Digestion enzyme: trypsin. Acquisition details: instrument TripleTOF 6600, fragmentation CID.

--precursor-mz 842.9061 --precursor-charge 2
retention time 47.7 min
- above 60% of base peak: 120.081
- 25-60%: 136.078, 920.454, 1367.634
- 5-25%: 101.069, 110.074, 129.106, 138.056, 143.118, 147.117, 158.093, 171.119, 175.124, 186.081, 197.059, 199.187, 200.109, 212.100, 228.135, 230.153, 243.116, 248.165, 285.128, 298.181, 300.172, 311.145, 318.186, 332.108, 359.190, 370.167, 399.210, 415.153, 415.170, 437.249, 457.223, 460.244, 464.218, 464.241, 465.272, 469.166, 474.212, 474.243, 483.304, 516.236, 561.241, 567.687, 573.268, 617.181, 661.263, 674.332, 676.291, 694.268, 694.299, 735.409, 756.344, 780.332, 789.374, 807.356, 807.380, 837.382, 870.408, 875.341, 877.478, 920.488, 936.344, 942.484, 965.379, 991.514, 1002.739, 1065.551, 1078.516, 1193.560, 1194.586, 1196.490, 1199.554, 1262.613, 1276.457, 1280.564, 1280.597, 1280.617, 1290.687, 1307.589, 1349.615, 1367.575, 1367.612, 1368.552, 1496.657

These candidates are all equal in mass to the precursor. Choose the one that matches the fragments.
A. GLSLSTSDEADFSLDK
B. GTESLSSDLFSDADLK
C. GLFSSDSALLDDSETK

Answer: C, GLFSSDSALLDDSETK. Series b and y, matched ions: 0 for A, 0 for B and 11 for C.

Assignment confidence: 0.99
Matched peaks:
imm. F: 120.081
y8: 920.454
y11: 1193.560
a2: 143.118
y12: 1280.597
y2: 248.165
b10: 991.514
y4: 464.241
b7: 694.299
y10: 1078.516
y13: 1367.612
b3-H2O: 300.172
y3-H2O: 359.190
y5-H2O: 561.241
b7-H2O: 676.291
y7-H2O: 789.374
y2-H2O: 230.153
b3: 318.186
internal DSE: 332.108
b5-H2O: 474.243
y7: 807.380
y13-H2O: 1349.615
y14-H2O: 1496.657